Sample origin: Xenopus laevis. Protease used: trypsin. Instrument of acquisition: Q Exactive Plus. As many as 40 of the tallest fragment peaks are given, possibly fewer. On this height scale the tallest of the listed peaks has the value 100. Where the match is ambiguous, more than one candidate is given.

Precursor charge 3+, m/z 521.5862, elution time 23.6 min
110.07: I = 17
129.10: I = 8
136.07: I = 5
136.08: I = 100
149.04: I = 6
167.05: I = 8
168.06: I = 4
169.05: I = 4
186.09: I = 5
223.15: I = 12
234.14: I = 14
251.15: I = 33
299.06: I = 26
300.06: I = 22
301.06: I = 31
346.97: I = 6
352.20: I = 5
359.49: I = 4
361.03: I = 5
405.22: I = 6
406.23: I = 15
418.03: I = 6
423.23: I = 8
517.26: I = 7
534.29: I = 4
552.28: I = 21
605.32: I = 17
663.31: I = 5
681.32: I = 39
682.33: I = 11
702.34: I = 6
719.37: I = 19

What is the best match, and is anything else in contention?
HLTAEEYNAQTASK
Estimated probability: 99%

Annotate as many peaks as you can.
110.07 = imm. H, 129.10 = y1-H2O, 136.08 = imm. Y, 186.09 = internal NA, 223.15 = a2, 234.14 = y2, 251.15 = b2, 352.20 = b3, 405.22 = b4-H2O, 406.23 = y4, 423.23 = b4, 517.26 = y5-NH3, 534.29 = y5, 552.28 = b5, 605.32 = y6, 663.31 = b6-H2O, 681.32 = b6, 702.34 = y7-NH3, 719.37 = y7

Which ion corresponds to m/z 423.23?
The peak at m/z 423.23 comes from b4, that is, the first 4 residues (HLTA), charge 1+.

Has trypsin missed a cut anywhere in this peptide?
Count: 0.

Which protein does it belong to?
Large ribosomal subunit protein uL3m (XELAEV_18033187mg, A0A974CJ54), residues 59 to 72 (shared; other genes: 1).

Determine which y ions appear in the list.
y2, y4, y5, y6 and y7.